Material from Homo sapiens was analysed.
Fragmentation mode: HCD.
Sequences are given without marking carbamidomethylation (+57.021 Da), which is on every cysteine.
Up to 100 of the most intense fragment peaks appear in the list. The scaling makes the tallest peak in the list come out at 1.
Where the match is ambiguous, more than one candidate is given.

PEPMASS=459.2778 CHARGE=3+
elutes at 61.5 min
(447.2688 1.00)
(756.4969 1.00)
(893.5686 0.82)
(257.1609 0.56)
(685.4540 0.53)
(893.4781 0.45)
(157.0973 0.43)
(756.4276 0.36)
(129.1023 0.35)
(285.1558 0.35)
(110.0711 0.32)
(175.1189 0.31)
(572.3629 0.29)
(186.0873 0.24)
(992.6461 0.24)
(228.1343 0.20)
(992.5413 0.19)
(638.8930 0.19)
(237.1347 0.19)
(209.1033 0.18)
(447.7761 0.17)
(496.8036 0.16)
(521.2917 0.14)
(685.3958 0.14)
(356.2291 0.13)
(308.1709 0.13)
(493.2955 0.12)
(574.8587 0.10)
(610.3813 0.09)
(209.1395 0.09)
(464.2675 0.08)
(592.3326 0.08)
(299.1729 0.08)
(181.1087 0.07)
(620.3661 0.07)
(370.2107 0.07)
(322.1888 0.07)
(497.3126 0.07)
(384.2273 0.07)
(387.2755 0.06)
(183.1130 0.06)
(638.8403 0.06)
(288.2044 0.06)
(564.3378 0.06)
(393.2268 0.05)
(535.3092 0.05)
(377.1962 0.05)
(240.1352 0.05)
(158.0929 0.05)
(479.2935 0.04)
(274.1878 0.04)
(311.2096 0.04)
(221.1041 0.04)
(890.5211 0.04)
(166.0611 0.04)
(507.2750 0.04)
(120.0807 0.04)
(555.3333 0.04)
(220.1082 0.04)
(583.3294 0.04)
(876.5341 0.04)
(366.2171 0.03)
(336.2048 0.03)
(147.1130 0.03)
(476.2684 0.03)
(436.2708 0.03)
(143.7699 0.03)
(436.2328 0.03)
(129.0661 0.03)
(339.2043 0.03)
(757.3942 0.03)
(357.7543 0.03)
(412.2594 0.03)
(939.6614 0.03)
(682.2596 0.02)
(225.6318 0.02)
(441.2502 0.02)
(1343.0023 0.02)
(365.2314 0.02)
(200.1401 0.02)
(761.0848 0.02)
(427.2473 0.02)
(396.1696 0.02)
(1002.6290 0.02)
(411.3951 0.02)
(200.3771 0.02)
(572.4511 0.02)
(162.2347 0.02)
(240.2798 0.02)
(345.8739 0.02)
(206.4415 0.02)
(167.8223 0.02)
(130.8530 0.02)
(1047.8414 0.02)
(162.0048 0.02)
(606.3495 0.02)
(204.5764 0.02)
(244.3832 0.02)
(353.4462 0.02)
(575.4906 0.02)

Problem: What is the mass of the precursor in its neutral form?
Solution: Neutral mass = 3 × (m/z − 1.00728) = 1374.812 Da.

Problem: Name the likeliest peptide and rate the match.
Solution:
1. VGAGVVHAINAIVR, probability 99%

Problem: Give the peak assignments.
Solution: 110.0711 (H immonium), 129.1023 (a(2)), 157.0973 (b(2)), 158.0929 (y(1)-NH3), 175.1189 (y(1)), 186.0873 (internal GAG), 200.1401 (a(3)), 228.1343 (b(3)), 257.1609 (y(2)-NH3), 274.1878 (y(2)), 285.1558 (b(4)), 299.1729 (internal AIN), 308.1709 (internal VHA), 322.1888 (internal HAI), 336.2048 (internal VVH), 356.2291 (a(5)), 366.2171 (b(5)-H2O), 370.2107 (internal AINA), 384.2273 (b(5)), 387.2755 (y(3)), 393.2268 (internal GVVH), 436.2328 (internal HAIN), 447.2688 (y(8)++), 496.8036 (y(9)++)

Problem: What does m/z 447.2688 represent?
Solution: The ion y(8)++ gives the peak at m/z 447.2688; it corresponds to the last 8 residues (HAINAIVR), charge 2+.

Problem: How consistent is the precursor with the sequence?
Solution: The error is +1.5 ppm, given a calculated m/z of 459.2771.

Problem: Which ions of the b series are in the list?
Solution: b2, b3, b4 and b5.

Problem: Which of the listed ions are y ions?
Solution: y1, y2, y3, y8 and y9.